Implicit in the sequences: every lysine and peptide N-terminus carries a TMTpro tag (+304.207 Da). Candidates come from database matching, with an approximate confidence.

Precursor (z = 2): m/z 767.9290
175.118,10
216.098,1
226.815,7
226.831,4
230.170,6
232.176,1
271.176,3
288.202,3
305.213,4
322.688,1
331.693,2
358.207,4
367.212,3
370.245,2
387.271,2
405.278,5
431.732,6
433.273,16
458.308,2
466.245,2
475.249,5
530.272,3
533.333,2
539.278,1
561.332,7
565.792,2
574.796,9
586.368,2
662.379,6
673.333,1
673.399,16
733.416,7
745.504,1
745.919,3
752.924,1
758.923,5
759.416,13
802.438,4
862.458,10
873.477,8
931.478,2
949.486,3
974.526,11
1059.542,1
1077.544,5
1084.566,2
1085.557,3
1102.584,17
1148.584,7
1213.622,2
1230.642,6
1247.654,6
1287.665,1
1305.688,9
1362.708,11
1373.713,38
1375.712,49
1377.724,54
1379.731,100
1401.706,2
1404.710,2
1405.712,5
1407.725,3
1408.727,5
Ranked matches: {"QQTAESQAVIR": "secure"}
Chemical formula: C58[13C]7H112N18[15N]2O22
Calculated monoisotopic mass: 1533.8436 Da
Error: -0.1 ppm
Share of listed intensity explained: 34%
Bonds covered: 10 of 10
Neutral mass: 1533.843 Da
Order taken from the database: none
Ions assigned: 175.12 y1; 271.18 y2-NH3; 288.20 y2; 305.21 tag ion; 370.25 y3-NH3; 387.27 y3; 405.28 a1; 433.27 b1; 458.31 y4; 533.33 a2; 561.33 b2; 586.37 y5; 662.38 b3; 673.40 y6; 733.42 b4; 758.92 precursor-H2O^2+; 759.42 precursor-NH3^2+; 802.44 y7; 862.46 b5; 873.48 y8; 931.48 b6-H2O; 949.49 b6; 974.53 y9; 1059.54 b7-H2O; 1077.54 b7; 1084.57 y10-H2O; 1085.56 y10-NH3; 1102.58 y10; 1148.58 b8; 1247.65 b9

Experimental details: Cleaved with trypsin. Spectra were acquired on Orbitrap Fusion Lumos.